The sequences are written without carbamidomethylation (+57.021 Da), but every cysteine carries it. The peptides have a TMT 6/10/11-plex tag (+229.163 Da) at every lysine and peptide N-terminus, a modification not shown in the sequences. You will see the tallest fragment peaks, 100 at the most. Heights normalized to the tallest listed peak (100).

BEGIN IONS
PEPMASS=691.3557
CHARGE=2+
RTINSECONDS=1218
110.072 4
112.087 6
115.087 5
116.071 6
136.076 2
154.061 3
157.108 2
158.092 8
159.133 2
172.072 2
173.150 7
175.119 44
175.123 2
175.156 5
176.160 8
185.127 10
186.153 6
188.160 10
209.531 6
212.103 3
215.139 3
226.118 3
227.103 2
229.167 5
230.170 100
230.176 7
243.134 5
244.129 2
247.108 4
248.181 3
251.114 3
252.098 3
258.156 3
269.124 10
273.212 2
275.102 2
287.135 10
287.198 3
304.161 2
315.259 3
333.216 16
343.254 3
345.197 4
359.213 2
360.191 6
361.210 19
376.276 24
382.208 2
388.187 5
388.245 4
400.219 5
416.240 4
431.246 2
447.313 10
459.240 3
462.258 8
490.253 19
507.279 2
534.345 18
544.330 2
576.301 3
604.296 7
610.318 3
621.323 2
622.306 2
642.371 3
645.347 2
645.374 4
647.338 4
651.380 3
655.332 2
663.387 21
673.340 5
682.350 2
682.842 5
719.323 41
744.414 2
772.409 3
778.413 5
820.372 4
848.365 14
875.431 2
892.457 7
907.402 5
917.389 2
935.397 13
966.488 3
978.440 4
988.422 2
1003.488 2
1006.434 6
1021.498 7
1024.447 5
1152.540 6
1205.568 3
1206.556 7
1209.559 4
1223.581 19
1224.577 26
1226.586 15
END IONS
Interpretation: MENDESAK
ID confidence: very strong
Formula: C51[13C]8H98N12[15N]2O21S | Calculated monoisotopic mass: 1380.6961 Da | Precursor mass error: +0.6 ppm | Matched intensity: 50% | Cleavages seen: 7 of 7 | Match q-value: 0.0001 | Protein match: Myelin expression factor 2 (MYEF2, Q9P2K5) | Residues: 54-61 | Species: Homo sapiens | Observed mass: 1380.697 Da | Order not shown by the fragments: none
Ion assignments: 376.276 = y(1), 447.313 = y(2), 534.345 = y(3), 663.387 = y(4), 778.413 = y(5), 892.457 = y(6), 1021.498 = y(7), 361.210 = b(1), 490.253 = b(2), 604.296 = b(3), 719.323 = b(4), 848.365 = b(5), 935.397 = b(6), 1006.434 = b(7), 645.374 = y(4)-H2O, 875.431 = y(6)-NH3, 1003.488 = y(7)-H2O, 917.389 = b(6)-H2O, 988.422 = b(7)-H2O, 333.216 = a(1), 462.258 = a(2), 576.301 = a(3), 820.372 = a(5), 907.402 = a(6), 978.440 = a(7), 682.350 = precursor-H2O++, 682.842 = precursor-NH3++, 230.170 = whole tag

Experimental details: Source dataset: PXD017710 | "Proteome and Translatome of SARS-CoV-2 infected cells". The sample comes from Homo sapiens. Recorded for this sample: run type: fraction series; material: cells; fraction: 1. Proteolysis was carried out with trypsin. MS2 spectra: HCD, acquired on Q Exactive HF.